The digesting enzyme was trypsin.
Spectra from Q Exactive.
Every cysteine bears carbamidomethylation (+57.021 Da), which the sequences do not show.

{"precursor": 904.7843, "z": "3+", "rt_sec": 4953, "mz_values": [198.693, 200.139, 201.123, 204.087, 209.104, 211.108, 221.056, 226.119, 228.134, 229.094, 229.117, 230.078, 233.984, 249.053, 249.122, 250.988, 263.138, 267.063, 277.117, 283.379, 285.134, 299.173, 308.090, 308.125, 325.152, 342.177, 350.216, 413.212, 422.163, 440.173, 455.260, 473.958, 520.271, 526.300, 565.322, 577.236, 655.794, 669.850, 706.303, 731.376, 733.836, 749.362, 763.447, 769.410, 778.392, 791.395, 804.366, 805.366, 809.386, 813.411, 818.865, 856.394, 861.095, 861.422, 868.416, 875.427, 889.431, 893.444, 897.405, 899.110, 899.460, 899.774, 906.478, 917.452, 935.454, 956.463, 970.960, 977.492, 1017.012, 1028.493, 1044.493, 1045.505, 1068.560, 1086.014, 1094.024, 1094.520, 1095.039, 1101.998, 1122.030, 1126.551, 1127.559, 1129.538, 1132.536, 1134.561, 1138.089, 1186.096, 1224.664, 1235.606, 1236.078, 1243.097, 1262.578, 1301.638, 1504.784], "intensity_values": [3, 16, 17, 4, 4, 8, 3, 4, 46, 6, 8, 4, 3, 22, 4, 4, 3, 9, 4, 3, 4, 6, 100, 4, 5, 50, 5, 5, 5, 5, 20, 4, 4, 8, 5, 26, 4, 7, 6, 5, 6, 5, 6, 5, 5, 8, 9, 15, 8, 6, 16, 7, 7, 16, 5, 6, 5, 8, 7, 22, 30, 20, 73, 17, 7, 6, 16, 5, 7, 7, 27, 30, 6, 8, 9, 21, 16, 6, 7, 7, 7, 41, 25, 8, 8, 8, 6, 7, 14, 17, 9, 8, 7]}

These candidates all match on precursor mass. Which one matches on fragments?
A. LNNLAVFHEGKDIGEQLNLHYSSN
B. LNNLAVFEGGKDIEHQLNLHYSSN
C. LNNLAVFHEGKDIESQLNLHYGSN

(C)
Counting the matched b and y ions gives 12 for A, 10 for B and 20 for C.

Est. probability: 99%
Marked peaks: 277.117 y3, 440.173 y4, 577.236 y5, 804.366 y7, 917.452 y8, 1045.505 y9, 1132.536 y10, 809.386 y14^2, 970.960 y17^2, 1044.493 y18^2, 1094.024 y19^2, 1129.538 y20^2, 1186.096 y21^2, 1243.097 y22^2, 228.134 b2, 342.177 b3, 455.260 b4, 526.300 b5, 669.850 b12^2, 1068.560 b19^2, 422.163 y4-18, 1028.493 y9-17, 211.108 b2-17, 325.152 b3-17, 889.431 b16-18^2, 200.139 a2, 899.110 precursor-17^3, 201.123 internal DI-28, 229.094 internal NN, 229.117 internal DI, 285.134 internal FH, 299.173 internal NLA, 308.125 internal YGS, 413.212 internal NNLA, 1094.520 y19^2+i